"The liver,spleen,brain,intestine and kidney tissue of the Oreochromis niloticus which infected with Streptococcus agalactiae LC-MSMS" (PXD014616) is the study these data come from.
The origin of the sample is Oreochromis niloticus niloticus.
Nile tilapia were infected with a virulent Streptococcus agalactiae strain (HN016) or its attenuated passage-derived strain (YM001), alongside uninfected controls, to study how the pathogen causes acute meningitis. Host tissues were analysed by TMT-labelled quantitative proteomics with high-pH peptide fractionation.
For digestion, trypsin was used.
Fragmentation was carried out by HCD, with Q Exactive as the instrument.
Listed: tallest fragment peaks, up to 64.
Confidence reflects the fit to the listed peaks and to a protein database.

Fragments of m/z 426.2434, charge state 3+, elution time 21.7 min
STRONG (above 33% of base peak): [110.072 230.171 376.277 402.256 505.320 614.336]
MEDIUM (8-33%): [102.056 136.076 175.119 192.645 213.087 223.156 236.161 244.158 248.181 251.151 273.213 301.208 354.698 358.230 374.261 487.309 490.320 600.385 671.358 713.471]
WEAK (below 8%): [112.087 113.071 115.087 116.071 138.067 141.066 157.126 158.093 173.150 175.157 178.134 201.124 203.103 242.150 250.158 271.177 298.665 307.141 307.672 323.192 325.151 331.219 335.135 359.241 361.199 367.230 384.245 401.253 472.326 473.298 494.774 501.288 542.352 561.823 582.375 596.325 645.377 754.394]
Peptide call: (+229.16)-ATPDGTEK(+229.16), 0.99
Modifications: a TMT 6/10/11-plex tag on the N-terminus and a TMT 6/10/11-plex tag on K8
Calculated monoisotopic mass: 1275.7076 Da
Mass error: +0.6 ppm
Neutral mass: 1275.708 Da
Order taken from the database: P3-D4
Peak annotations:
y1: 376.277
b2: 402.256
intact tag: 230.171
b4: 614.336
y2: 505.320
b1: 301.208
y2-H2O: 487.309
immonium E: 102.056
b5: 671.358
a2: 374.261
a1: 273.213
y2-H2O(2+): 244.158
b2-H2O: 384.245
y4-H2O(2+): 323.192
y4-H2O: 645.377
b6-H2O: 754.394
b4-H2O: 596.325